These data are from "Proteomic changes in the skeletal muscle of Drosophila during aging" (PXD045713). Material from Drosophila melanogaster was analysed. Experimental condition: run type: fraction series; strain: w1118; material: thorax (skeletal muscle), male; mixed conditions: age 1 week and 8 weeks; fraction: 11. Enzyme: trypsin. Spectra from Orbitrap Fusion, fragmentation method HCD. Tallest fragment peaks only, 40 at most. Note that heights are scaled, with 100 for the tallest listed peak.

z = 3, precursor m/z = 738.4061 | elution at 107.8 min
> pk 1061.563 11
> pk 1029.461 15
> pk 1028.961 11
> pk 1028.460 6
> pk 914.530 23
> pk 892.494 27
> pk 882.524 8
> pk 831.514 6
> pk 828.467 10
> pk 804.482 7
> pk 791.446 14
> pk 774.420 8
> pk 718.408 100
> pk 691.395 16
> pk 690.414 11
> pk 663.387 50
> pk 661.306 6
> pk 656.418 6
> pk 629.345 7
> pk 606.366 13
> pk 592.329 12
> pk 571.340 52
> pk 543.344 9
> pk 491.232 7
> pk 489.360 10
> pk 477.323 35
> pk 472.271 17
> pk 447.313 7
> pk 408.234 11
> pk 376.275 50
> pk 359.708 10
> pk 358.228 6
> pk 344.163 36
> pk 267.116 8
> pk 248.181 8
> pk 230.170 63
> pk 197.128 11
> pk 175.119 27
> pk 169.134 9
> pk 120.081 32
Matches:
1) [TMT6plex]-QNVFPVM[Oxidation]FLTQGETK[TMT6plex] 0.99
Modified residues: a TMT 6/10/11-plex tag on the N-terminus, oxidation on M7 and a TMT 6/10/11-plex tag on K15
Error: -0.1 ppm
Intensity explained: 76%
Cleavages seen: 12 of 14
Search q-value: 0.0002
Order taken from the database: P5-V6, F8-L9
Peak assignments:
| m/z | ion |
|---|---|
| 120.081 | Imm-F |
| 169.134 | internal PV-CO |
| 197.128 | internal PV |
| 230.170 | cleaved tag |
| 344.163 | internal PVM[Oxidation] |
| 358.228 | b1 |
| 376.275 | y1 |
| 472.271 | b2 |
| 477.323 | y2 |
| 491.232 | internal FPVM[Oxidation] |
| 543.344 | a3 |
| 571.340 | b3 |
| 606.366 | y3 |
| 663.387 | y4 |
| 690.414 | a4 |
| 718.408 | b4 |
| 774.420 | y5-NH3 |
| 791.446 | y5 |
| 892.494 | y6 |
| 914.530 | b6 |
| 1061.563 | b7 |